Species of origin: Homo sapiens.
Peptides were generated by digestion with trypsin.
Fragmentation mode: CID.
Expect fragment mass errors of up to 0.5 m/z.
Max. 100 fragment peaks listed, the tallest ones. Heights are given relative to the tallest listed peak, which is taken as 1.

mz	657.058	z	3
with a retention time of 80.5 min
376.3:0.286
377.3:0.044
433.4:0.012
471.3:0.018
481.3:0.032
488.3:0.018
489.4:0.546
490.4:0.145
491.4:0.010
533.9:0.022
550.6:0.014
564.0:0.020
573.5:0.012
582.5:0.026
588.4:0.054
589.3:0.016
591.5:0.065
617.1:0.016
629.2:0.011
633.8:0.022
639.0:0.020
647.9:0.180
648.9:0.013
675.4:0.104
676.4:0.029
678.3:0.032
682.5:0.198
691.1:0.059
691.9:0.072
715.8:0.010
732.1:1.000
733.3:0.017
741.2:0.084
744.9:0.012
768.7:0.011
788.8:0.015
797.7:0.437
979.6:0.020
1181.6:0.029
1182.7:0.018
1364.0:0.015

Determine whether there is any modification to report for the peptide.
Yes, a TMT 6/10/11-plex tag on the N-terminus and a TMT 6/10/11-plex tag on K14.

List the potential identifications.
(tmt)-FSTISTLSDISVLK(tmt)
Match confidence: 0.99

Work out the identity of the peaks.
732.1	b12-H2O++
489.4	y2
797.7	b13++
376.3	y1
682.5	b11-H2O++
647.9	b10++
675.4	y4
741.2	b12++
691.9	b11++
591.5	b9++
588.4	y3
481.3	b7-H2O++
678.3	b4
676.4	y4 13C
1181.6	b9
582.5	b9-H2O++
533.9	b8++
979.6	b7
1182.7	b9 13C
589.3	y3 13C

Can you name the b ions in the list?
b4, b7, b8, b9, b10, b11, b12 and b13.

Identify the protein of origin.
Protein EFR3 homolog B (EFR3B, Q9Y2G0), residues 491 to 504.

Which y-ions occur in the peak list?
y1, y2, y3 and y4.